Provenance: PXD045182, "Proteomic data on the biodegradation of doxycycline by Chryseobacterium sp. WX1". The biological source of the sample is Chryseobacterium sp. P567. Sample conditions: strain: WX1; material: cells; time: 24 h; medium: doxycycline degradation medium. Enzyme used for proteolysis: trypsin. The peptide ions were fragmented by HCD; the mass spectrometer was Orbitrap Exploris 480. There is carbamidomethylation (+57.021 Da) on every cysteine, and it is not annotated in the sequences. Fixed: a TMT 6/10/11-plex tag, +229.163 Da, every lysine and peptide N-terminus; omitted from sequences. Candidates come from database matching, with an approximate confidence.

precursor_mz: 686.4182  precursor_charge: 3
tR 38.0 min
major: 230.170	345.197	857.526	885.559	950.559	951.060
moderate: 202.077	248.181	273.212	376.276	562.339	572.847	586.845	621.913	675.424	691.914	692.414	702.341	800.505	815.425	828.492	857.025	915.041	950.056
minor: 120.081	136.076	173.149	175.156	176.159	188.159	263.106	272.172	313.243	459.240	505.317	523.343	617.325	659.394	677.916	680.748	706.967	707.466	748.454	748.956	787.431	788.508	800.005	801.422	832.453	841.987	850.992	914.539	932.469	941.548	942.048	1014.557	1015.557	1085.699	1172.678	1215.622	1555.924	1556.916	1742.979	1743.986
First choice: N(+0.98)NWGIKPLLGEK (0.99)
PTMs: deamidation on N1
Intensity explained: 60%
Cleavages seen: 11 of 11
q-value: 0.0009
From protein: Carboxypeptidase regulatory-like domain-containing protein (EU348_18815, A0A411DU73)
Measured neutral mass: 2056.233 Da
Residues the ladder does not order: none
Interpreted peaks: b1 = 345.20; cleaved tag = 230.17; y11^2 iso1 = 857.53; y6 = 885.56; y1 = 376.28; b6^2 = 586.85; y11^2 = 857.03; y3 = 562.34; y4 = 675.42; y7^2 = 621.91; b8^2 iso1 = 692.41; b8^2 = 691.91; b4 = 702.34; b5 = 815.43; b2 = 459.24; y9^2 iso1 = 707.47; b9^2 iso1 = 748.96; y9^2 = 706.97; a5 = 787.43; y5 = 788.51; b9^2 = 748.45; y10^2 = 800.01; y2 = 505.32; a3 = 617.33; b6 = 1172.68